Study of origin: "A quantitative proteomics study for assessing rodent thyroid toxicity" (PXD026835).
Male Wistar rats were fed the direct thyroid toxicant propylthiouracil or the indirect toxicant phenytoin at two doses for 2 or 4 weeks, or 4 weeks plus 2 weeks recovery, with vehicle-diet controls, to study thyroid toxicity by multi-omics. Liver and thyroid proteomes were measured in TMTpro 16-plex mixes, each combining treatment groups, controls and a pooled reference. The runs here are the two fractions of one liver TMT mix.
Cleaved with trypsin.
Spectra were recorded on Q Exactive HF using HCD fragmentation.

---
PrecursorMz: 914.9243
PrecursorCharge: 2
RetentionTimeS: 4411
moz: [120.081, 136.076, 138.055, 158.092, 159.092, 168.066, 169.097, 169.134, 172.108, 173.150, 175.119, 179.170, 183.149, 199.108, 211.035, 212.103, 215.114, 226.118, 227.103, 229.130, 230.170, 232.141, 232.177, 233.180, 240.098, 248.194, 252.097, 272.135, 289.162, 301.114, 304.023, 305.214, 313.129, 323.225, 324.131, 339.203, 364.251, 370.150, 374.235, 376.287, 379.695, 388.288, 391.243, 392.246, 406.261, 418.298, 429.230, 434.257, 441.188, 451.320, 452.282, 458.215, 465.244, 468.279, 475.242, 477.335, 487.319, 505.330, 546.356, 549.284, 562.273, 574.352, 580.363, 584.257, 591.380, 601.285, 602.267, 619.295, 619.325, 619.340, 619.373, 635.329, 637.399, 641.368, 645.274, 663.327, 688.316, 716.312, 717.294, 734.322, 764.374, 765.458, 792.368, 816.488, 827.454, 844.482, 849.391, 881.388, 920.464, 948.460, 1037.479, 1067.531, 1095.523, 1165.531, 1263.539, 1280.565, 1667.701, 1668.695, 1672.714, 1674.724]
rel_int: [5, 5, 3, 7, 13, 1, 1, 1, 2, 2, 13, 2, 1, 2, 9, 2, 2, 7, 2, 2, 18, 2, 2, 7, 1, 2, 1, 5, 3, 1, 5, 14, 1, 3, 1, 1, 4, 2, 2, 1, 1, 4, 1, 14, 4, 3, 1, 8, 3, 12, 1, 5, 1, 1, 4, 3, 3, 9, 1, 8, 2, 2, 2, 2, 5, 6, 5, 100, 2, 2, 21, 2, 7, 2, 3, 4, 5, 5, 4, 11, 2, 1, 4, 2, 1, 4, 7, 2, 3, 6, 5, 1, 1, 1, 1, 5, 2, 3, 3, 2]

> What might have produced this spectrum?
[+304.2071]-EDNEGVFN[+0.9840]GSWGGR (very strong)

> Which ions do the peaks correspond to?
175.119 y1; 232.141 y2; 289.162 y3; 475.242 y4; 562.273 y5; 619.295 y6; 734.322 y7; 881.388 y8; 1037.479 y10; 1280.565 y12; 434.257 b1; 549.284 b2; 663.327 b3; 792.368 b4; 849.391 b5; 948.460 b6; 1095.523 b7; 158.092 y1-NH3; 215.114 y2-NH3; 272.135 y3-NH3; 458.215 y4-NH3; 601.285 y6-H2O; 602.267 y6-NH3; 716.312 y7-H2O; 717.294 y7-NH3; 1263.539 y12-NH3; 406.261 a1; 635.329 a3; 764.374 a4; 920.464 a6; 1067.531 a7; 301.114 NEG internal; 120.081 imm F; 159.092 imm W; 305.214 whole tag

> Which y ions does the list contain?
y1, y2, y3, y4, y5, y6, y7, y8, y10 and y12.